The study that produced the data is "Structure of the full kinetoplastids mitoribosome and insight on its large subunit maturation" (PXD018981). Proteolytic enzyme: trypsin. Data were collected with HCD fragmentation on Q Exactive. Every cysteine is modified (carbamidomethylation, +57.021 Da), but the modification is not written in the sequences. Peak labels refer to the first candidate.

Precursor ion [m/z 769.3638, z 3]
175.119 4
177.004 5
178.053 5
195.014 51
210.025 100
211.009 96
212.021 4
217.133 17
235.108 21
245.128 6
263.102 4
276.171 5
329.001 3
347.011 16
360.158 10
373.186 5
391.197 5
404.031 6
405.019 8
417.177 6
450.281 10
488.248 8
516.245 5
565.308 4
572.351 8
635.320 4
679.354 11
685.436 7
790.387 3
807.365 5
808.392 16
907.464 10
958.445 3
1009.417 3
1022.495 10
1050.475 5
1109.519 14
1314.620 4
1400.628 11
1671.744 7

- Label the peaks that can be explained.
  y3-NH3++ (217.133) | a2 (235.108) | b2 (263.102) | y2-H2O (276.171) | internal PFD (360.158) | b3-H2O (373.186) | b3 (391.197) | internal PFDG (417.177) | y3 (450.281) | b4 (488.248) | internal PFDGV (516.245) | y4 (565.308) | b5 (635.320) | y5 (679.354) | y6-H2O (790.387) | b7 (807.365) | y6 (808.392) | y7 (907.464) | y17++ (958.445) | y8 (1022.495) | b10 (1050.475) | y9 (1109.519) | y12 (1400.628) | y15 (1671.744)

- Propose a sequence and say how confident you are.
  DFKPFDGVSGFSDVENDRFK
Confidence: 0.99

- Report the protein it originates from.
  Small ribosomal subunit protein mS29 (LtaPh_1200400, A0A640KGW8, Leishmania tarentolae), residues 362 to 381.

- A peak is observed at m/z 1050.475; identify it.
  Ion: b10. m/z: 1050.475. Corresponds to the first 10 residues (DFKPFDGVSG), charge 1+.

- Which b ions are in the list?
  b2, b3, b4, b5, b7 and b10.